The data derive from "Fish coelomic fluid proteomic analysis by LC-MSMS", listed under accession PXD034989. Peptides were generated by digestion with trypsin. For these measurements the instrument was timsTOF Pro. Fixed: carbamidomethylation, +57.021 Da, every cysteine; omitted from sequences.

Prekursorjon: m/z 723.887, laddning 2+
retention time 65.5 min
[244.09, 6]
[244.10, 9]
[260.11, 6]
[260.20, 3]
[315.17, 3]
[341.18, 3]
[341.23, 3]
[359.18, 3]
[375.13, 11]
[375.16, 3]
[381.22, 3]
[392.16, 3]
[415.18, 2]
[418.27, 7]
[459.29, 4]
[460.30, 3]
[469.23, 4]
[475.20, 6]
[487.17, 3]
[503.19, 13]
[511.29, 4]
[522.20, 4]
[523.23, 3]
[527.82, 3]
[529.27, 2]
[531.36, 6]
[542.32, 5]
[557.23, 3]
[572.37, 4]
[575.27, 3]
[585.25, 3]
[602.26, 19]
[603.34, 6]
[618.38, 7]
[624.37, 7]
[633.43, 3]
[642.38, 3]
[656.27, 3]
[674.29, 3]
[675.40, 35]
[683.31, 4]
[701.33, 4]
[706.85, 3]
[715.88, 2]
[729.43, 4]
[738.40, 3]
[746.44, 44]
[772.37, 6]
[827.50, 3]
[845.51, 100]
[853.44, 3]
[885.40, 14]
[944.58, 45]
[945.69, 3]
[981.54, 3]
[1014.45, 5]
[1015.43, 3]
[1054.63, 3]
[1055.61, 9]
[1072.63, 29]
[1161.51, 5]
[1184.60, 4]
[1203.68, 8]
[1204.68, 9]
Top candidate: DQMQVVAGSLTLGK (near certain)
PTMs: none
Theoretical neutral mass: 1445.7548 Da
Backbone bonds with an ion: 9 of 13
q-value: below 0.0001
Measured neutral mass: 1445.759 Da
Residues whose order the peaks leave open: D1-Q2, T11-K14
Fragment assignments: 244.09 b2, 260.11 internal QM, 359.18 internal MQV, 375.13 b3, 418.27 y4, 475.20 a4, 503.19 b4, 527.82 y11-H2O^2+, 531.36 y5, 602.26 b5, 618.38 y6, 675.40 y7, 683.31 b6-H2O, 701.33 b6, 746.44 y8, 772.37 b7, 827.50 y9-H2O, 845.51 y9, 944.58 y10, 1054.63 y11-H2O, 1055.61 y11-NH3, 1072.63 y11, 1203.68 y12, 1204.68 y12 isotope